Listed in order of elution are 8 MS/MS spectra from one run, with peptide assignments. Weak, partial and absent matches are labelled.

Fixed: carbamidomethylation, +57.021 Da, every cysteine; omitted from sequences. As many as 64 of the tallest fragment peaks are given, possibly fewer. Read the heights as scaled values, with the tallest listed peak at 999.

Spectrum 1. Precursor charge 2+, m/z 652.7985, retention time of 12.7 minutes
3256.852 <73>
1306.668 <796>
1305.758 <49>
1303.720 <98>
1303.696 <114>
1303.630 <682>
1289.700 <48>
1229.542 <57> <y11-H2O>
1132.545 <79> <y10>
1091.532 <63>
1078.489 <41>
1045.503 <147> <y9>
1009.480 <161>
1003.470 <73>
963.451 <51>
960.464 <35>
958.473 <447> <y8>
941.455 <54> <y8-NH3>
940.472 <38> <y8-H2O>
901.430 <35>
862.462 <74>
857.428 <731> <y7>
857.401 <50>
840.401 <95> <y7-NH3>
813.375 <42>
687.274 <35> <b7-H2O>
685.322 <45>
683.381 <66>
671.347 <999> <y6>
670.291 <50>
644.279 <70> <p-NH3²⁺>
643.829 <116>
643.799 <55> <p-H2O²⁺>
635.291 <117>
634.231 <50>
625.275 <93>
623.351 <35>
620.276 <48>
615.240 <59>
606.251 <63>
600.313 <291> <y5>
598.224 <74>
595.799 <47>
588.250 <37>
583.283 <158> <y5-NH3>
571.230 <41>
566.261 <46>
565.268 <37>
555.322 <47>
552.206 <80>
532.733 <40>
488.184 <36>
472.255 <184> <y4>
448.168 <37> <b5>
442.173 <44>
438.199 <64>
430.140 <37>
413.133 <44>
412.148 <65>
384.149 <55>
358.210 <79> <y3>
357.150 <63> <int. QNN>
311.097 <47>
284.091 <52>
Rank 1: GDSSTWAQNNPK (0.99)

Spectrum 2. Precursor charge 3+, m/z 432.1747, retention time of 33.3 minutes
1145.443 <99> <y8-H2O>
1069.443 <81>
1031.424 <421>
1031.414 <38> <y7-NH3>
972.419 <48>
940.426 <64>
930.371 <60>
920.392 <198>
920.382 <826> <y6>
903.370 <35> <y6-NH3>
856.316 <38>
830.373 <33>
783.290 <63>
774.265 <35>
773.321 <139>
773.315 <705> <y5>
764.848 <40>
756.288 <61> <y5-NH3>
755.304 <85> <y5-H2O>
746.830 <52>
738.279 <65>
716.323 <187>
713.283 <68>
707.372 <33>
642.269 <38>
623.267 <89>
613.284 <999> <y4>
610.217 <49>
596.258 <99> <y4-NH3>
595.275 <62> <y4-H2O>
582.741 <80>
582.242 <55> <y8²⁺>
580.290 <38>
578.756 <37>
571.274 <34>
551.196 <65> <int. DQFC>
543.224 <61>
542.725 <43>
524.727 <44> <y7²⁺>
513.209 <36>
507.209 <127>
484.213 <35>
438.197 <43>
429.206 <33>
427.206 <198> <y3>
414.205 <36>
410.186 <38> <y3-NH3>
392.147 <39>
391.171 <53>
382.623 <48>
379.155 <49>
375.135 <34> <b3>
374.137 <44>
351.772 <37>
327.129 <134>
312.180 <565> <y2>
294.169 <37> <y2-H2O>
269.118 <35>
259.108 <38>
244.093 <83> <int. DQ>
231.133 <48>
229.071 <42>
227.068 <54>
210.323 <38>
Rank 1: MDQFCWDHR (0.99)

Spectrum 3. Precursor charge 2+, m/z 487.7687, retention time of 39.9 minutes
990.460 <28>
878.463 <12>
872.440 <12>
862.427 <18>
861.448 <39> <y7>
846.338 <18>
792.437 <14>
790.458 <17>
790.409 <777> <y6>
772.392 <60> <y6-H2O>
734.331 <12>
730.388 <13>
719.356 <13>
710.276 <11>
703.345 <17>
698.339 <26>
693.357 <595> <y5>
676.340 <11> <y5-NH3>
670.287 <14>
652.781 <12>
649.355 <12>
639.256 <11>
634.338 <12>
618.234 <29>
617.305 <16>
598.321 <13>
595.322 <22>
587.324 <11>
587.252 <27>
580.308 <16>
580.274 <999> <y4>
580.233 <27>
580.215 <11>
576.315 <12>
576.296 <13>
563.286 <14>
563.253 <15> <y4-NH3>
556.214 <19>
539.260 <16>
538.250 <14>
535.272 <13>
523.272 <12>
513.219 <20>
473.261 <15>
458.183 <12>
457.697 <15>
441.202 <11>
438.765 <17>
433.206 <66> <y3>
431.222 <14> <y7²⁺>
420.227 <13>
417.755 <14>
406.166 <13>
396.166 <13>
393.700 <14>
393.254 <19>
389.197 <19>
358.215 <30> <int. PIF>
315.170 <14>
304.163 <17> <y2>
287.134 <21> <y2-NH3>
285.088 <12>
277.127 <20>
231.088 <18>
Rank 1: IAPIFEER (0.99)

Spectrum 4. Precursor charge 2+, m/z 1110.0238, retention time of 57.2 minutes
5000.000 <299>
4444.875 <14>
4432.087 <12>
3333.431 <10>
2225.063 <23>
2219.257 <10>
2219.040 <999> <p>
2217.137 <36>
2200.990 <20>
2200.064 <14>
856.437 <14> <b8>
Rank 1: AVSNTVHFPFHSWDISSCK (0.60)

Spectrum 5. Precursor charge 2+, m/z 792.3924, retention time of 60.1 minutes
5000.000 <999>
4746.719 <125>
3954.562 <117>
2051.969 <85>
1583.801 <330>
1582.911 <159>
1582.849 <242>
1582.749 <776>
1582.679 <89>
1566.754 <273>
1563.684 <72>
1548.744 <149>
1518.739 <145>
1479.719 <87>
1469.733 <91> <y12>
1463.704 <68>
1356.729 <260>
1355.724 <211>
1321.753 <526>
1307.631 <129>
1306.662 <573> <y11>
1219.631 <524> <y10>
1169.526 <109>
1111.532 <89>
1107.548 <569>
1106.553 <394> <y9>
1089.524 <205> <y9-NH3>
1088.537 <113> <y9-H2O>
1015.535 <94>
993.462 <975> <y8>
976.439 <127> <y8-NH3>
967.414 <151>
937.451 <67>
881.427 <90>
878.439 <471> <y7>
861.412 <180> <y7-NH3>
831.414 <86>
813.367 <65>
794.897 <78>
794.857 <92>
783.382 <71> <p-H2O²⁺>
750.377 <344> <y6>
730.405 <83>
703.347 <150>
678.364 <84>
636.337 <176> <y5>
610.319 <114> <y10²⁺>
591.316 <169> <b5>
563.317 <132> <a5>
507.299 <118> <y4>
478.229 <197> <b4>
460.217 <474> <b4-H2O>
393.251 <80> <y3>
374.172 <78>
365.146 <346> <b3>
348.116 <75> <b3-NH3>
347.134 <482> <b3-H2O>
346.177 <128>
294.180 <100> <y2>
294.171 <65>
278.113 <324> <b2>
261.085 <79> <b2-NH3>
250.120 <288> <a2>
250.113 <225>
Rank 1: NYSLLDQNENVFK (0.99)

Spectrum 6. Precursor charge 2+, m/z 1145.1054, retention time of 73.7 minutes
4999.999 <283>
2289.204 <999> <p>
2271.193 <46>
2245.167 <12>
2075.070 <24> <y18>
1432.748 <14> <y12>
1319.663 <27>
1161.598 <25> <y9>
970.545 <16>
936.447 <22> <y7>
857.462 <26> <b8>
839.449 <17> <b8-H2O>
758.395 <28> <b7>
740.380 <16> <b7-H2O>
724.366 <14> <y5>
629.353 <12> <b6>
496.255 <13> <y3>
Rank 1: TITLEAEVTGLPKPDVEWYK (0.90)

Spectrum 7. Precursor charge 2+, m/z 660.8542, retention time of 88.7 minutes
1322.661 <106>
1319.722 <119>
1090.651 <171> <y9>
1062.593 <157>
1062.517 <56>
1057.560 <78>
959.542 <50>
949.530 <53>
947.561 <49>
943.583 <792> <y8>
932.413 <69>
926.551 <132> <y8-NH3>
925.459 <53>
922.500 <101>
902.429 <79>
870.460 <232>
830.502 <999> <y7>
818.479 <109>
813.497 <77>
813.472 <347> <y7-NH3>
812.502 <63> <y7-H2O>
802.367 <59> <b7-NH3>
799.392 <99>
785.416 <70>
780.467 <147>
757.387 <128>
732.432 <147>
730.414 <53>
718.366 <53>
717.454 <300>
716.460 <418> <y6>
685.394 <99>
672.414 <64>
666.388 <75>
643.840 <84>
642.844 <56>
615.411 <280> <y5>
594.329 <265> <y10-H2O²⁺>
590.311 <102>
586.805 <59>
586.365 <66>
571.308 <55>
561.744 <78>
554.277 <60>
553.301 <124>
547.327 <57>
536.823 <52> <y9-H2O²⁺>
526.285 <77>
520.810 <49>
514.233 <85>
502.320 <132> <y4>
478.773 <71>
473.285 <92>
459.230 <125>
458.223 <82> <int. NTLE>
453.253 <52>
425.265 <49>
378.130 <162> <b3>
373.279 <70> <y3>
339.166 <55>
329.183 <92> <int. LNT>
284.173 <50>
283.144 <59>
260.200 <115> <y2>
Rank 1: DDFLNTLEILK (0.99)

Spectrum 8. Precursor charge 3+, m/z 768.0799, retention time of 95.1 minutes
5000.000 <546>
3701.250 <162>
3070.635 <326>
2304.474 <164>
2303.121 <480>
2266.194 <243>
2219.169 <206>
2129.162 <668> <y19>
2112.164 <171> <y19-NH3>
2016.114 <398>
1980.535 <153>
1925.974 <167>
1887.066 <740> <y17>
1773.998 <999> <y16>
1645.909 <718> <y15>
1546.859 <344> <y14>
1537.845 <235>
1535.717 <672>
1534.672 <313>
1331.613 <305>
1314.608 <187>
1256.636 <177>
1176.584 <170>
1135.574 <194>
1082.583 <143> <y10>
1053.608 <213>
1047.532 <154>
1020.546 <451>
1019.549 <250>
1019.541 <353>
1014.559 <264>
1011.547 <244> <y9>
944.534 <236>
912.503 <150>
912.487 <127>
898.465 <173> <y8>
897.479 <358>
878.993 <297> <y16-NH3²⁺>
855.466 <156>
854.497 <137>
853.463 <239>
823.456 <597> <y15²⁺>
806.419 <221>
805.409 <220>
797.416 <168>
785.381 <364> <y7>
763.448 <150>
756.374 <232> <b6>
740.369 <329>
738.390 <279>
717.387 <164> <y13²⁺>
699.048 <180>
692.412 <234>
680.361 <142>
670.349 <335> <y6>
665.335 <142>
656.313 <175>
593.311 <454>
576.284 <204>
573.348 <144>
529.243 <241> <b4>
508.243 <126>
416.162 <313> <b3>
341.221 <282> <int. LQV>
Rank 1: (+42.01)-MNQLQVLLHTALIDSGHIEK (0.99)

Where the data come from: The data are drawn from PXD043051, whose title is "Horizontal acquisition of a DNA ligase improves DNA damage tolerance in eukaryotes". Sample: Adineta vaga. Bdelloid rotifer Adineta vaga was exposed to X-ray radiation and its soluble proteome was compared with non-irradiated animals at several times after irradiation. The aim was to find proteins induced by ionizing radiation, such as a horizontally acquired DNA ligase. Recorded for this sample: material: whole animal soluble protein extract. Proteolysis: trypsin. Tandem mass spectra were obtained on timsTOF Pro.